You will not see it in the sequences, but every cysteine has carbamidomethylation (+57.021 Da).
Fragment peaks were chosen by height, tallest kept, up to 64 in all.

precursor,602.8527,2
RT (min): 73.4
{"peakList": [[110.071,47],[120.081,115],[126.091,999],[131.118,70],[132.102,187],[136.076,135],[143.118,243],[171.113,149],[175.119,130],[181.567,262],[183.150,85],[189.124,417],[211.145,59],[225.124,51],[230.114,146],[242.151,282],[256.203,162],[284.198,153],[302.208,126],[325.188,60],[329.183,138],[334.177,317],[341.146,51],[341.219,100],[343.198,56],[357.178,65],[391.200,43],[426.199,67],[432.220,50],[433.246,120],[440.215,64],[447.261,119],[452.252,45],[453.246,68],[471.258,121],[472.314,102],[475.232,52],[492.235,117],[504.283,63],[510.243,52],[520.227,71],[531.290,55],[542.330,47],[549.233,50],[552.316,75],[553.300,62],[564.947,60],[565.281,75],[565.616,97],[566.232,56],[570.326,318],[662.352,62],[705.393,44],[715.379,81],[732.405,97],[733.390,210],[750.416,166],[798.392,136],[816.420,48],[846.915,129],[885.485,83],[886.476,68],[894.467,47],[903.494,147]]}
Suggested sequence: LQTQVYK[Acetyl]LGL 99%
Modified residues: acetylation on K7; Chemical formula: C56H93N13O16; Monoisotopic mass: 1203.6863 Da; Bonds covered: 8 of 9; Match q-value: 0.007; Neutral mass: 1203.691 Da; Termini: one end was not made by the enzyme; Order not shown by the fragments: L1-Q2
Peak assignments: 132.102 (y_1), 189.124 (y_2), 302.208 (y_3), 472.314 (y_4), 242.151 (b_2), 343.198 (b_3), 471.258 (b_4), 570.326 (b_5), 733.390 (b_6), 903.494 (b_7), 452.252 (b_7++), 171.113 (y_2-H2O), 284.198 (y_3-H2O), 225.124 (b_2-NH3), 325.188 (b_3-H2O), 453.246 (b_4-H2O), 552.316 (b_5-H2O), 553.300 (b_5-NH3), 715.379 (b_6-H2O), 885.485 (b_7-H2O), 886.476 (b_7-NH3), 542.330 (a_5), 705.393 (a_6), 329.183 (int TQV), 341.219 (int K[Acetyl]LG), 391.200 (int QVY), 433.246 (int VYK[Acetyl]), 447.261 (int YK[Acetyl]L), 504.283 (int YK[Acetyl]LG), 126.091 (imm K(ac)-NH3), 136.076 (imm Y), 143.118 (imm K(ac))

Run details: Biological source: Saccharomyces cerevisiae. Experimental condition: material: cells; medium: medium lacking leucine and uracil. Digestion enzyme: trypsin. Mass spectrometer Orbitrap Eclipse, fragmentation HCD.